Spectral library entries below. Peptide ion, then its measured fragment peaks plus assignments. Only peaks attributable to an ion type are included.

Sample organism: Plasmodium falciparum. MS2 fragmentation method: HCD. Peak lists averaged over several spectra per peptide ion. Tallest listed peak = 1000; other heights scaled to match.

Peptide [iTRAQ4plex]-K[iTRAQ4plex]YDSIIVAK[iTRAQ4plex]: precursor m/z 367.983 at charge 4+
```
136.076 [52] (imm. Y);
171.112 [47] (int VA);
231.163 [52] (y(3)²⁺);
291.214 [195] (y(1));
348.201 [194] (b(3)²⁺);
362.251 [887] (y(2));
382.711 [124] (b(4)-H2O²⁺);
391.717 [570] (b(4)²⁺);
439.254 [297] (b(5)-H2O²⁺);
448.260 [1000] (b(5)²⁺);
461.320 [617] (y(3));
504.802 [528] (b(6)²⁺);
574.406 [45] (y(4));
764.417 [82] (b(4)-H2O);
782.427 [124] (b(4));
877.502 [87] (b(5)-H2O);
895.513 [245] (b(5))
```
Estimated probability: 0.99

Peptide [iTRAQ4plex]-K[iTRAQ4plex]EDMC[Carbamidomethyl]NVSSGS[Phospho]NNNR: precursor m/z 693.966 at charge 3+
```
133.042 [70] (imm. C(cam));
175.119 [87] (y(1));
273.679 [59] (b(2)²⁺);
331.193 [878] (b(3)²⁺);
396.714 [147] (b(4)²⁺);
476.729 [323] (b(5)²⁺);
517.245 [82] (y(4));
533.750 [1000] (b(6)²⁺);
583.285 [195] (b(7)²⁺);
586.271 [55] (y(5)-H3PO4);
617.796 [70] (b(8)-H2O²⁺);
626.801 [51] (b(8)²⁺);
643.292 [262] (y(6)-H3PO4);
661.305 [113] (precursor-H3PO4³⁺);
661.374 [260] (b(3));
730.325 [392] (y(7)-H3PO4);
792.419 [98] (b(4));
817.357 [811] (y(8)-H3PO4);
915.333 [104] (y(8));
916.420 [94] (y(9)-H3PO4);
1030.470 [52] (y(10)-H3PO4);
1066.493 [167] (b(6))
```
Estimated probability: 0.90
Lower-ranked matches: [iTRAQ4plex]-K[iTRAQ4plex]EDMC[Carbamidomethyl]NVS[Phospho]SGSNNNR 0.05

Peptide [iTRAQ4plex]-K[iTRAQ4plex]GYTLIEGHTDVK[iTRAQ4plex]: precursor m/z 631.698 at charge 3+
```
145.108 [74] (cleaved tag);
195.087 [128] (int GH);
291.215 [543] (y(1));
319.198 [86] (b(3)²⁺);
360.718 [310] (b(4)-H2O²⁺);
363.207 [150] (y(5)-H2O²⁺);
369.723 [99] (b(4)²⁺);
390.283 [1000] (y(2));
391.717 [71] (y(6)-H2O²⁺);
426.263 [122] (b(5)²⁺);
482.808 [72] (b(6)²⁺);
505.310 [352] (y(3));
547.328 [135] (b(7)²⁺);
575.839 [65] (b(8)²⁺);
576.340 [75] (b(8)²⁺ 13C);
588.346 [61] (y(4)-H2O);
606.358 [571] (y(4));
609.396 [73] (a(3));
625.695 [478] (precursor-H2O³⁺);
637.391 [99] (b(3));
720.428 [341] (b(4)-H2O);
743.412 [102] (y(5));
752.406 [96] (b(11)²⁺);
800.438 [173] (y(6));
833.513 [79] (b(5)-H2O);
851.524 [245] (b(5));
911.468 [74] (y(7)-H2O);
929.482 [88] (y(7));
964.605 [107] (b(6))
```
Estimated probability: 0.99

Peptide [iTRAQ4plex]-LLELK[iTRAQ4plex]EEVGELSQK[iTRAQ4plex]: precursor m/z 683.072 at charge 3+
```
145.108 [227] (cleaved tag);
291.215 [1000] (y(1));
402.246 [228] (y(2)-NH3);
499.310 [112] (b(6)-NH3²⁺);
500.320 [142] (b(3));
506.306 [259] (y(3));
507.825 [100] (b(6)²⁺);
572.349 [316] (b(7)²⁺);
619.391 [173] (y(4));
621.881 [123] (b(8)²⁺);
805.456 [173] (y(6))
```
Estimated probability: 0.99

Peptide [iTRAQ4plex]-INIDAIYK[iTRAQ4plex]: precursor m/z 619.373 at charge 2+
```
136.076 [124] (imm. Y);
145.109 [247] (cleaved tag);
258.193 [69] (b(1));
291.215 [1000] (y(1));
372.237 [92] (b(2));
454.278 [627] (y(2));
457.325 [88] (a(3));
485.322 [119] (b(3));
567.363 [173] (y(3));
600.347 [420] (b(4));
601.361 [70] (b(4) 13C);
610.366 [179] (precursor-H2O²⁺);
638.399 [467] (y(4));
671.384 [221] (b(5));
753.426 [246] (y(5));
866.514 [69] (y(6));
980.551 [140] (y(7))
```
Estimated probability: 0.99